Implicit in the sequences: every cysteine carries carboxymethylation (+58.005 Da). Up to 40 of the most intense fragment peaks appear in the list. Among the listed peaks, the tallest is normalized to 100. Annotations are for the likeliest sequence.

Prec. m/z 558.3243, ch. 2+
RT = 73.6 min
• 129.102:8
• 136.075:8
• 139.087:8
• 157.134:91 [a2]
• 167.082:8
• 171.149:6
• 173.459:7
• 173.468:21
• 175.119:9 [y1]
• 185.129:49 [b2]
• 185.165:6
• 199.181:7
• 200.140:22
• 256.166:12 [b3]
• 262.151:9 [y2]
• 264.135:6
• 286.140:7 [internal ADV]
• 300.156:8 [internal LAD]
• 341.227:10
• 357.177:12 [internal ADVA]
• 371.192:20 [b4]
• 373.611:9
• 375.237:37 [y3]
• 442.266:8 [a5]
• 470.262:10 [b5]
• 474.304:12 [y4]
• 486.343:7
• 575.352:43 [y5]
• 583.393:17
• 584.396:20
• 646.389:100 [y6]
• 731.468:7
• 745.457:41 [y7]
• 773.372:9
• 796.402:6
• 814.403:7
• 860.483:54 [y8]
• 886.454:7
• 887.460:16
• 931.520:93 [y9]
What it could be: {"ALADVATVLSR": 0.99}
Modifications: none | Calculated monoisotopic mass: 1114.6346 Da | Error: -0.5 ppm | Bonds covered: 9 of 10 | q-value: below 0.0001 | Precursor neutral mass: 1114.634 Da | Order taken from the database: A1-L2

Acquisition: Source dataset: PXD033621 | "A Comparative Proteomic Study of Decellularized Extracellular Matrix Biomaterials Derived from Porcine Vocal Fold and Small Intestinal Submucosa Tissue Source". The sample analysed here came from Sus scrofa. Enzyme used for proteolysis: trypsin. Measured on Orbitrap Fusion.